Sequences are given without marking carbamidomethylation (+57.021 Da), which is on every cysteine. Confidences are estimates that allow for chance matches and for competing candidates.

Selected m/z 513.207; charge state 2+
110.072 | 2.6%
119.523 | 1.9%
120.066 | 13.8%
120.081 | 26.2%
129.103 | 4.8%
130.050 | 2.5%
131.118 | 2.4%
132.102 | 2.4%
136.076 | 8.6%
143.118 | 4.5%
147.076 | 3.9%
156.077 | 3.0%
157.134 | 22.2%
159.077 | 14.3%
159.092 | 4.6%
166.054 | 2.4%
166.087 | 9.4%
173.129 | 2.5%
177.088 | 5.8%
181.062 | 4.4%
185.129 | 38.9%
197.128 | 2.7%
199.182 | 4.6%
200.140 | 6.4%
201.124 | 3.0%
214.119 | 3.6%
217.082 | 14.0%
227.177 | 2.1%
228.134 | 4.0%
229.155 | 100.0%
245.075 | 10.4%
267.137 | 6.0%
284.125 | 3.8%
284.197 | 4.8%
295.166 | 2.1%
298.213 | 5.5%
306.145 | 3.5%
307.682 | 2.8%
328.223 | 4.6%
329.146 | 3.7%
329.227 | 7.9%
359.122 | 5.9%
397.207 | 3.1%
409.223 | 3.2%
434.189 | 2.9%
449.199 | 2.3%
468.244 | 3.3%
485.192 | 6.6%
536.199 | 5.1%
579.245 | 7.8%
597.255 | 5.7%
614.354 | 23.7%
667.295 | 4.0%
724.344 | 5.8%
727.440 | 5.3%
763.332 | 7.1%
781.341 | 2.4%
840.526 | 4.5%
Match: DENIDDFGT
Match confidence: very likely, 95%
Modifications: none | Bonds covered: 4 of 8 | Protein match: Dimethylglycine dehydrogenase, mitochondrial (dmgdh, A0AC58IBU5) | Taxon: Danio rerio | Specificity: one end was not made by the enzyme | Stretches of unproven order: D1-E2, I4-F7
Annotation: 120.066 (y1), 177.088 (y2), 667.295 (y6), 781.341 (y7), 245.075 (b2), 359.122 (b3), 159.077 (y2-H2O), 306.145 (y3-H2O), 536.199 (y5-H2O), 763.332 (y7-H2O), 217.082 (a2), 120.081 (F immonium)

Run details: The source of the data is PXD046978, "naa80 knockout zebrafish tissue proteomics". The sample was sourced from Danio rerio. Sample conditions: material: gut; genotype: wild type. Proteins were subjected to digestion with trypsin. Instrument: Orbitrap Exploris 480 (fragmentation by HCD).